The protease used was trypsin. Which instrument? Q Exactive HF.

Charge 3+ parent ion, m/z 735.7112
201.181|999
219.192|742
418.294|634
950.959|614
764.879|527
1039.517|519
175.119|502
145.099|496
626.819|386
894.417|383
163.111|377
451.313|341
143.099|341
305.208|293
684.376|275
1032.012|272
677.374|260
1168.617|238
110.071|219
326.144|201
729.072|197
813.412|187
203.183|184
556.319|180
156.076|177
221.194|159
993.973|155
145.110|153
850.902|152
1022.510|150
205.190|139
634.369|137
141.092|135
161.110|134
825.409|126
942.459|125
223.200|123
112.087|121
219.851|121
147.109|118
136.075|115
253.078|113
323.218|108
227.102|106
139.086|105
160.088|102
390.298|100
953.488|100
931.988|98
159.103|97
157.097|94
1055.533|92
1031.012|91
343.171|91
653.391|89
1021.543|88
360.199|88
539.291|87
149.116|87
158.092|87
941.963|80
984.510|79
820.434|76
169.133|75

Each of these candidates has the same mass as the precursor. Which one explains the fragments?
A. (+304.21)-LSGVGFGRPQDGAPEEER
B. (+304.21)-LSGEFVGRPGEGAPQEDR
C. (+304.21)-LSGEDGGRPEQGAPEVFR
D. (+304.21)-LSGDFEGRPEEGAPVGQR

Result: D, (+304.21)-LSGDFEGRPEEGAPVGQR. Compare the matched b and y ions: 4 for A, 4 for B, 5 for C and 15 for D.

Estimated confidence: secure, 99%
Assignments: [(175.119, "y1 +R"), (360.199, "y3 +GQ"), (556.319, "y5 +PV"), (684.376, "y7 +GA"), (813.412, "y8 +E"), (942.459, "y9 +E"), (1039.517, "y10 +P"), (626.819, "y12++ +GR"), (764.879, "y14++ +FE"), (850.902, "y16++ +GD"), (894.417, "y17++ +S"), (418.294, "b1 +(+304.21)-L"), (677.374, "b4 +SGD"), (953.488, "b6 +FE"), (825.409, "b13++"), (158.092, "y1-NH3"), (343.171, "y3-NH3"), (539.291, "y5-NH3"), (390.298, "a1"), (112.087, "imm(R-NH3)")]